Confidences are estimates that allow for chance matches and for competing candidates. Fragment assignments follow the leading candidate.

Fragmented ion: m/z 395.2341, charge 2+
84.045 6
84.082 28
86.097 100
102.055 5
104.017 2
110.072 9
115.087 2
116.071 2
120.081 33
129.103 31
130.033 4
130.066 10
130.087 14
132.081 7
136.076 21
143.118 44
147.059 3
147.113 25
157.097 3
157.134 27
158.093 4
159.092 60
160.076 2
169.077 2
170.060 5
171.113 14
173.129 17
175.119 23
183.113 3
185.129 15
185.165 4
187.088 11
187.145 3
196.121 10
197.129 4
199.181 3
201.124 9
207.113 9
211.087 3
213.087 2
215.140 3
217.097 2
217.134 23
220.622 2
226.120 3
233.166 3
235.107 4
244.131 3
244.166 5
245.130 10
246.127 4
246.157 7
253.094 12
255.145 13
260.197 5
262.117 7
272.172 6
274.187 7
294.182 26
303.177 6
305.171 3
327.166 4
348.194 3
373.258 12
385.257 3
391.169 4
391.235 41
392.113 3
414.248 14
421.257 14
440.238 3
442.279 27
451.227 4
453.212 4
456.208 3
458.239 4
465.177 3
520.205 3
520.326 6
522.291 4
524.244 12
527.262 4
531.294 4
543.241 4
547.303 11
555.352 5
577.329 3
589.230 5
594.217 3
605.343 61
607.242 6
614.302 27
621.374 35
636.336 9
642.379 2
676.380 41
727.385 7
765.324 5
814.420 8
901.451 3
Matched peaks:
175.119 → y(1)
272.172 → y(2)
385.257 → y(3)
442.279 → y(4)
605.343 → y(5)
303.177 → y(5)(2+)
676.380 → y(6)
185.129 → b(2)
348.194 → b(3)
158.093 → y(1)-NH3
255.145 → y(2)-NH3
157.134 → a(2)
86.097 → immonium L/I
136.076 → immonium Y
Plausible peptides:
1. IAYGLPR - confident
Calculated monoisotopic mass: 788.4545 Da; Explained intensity: 31%; Cleavages seen: 6 of 6; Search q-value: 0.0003; Protein match: Uncharacterized protein (SMACR_04194, A0A8S8ZJ79); Species: Sordaria macrospora; Precursor neutral mass: 788.454 Da; Stretches of unproven order: none

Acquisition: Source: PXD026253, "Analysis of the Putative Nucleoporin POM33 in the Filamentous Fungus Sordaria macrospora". Species of origin: Sordaria macrospora. Sample conditions: material: mycelium; medium: biomalt maize medium (BMM), liquid; time: 3 days growth; extract: anti-TagRFP-T pulldown, in-gel tryptic digest. Digestion: trypsin. Source instrument: Q Exactive HF. Fragment peaks have been charge-reduced to 1+ wherever their charge could be determined.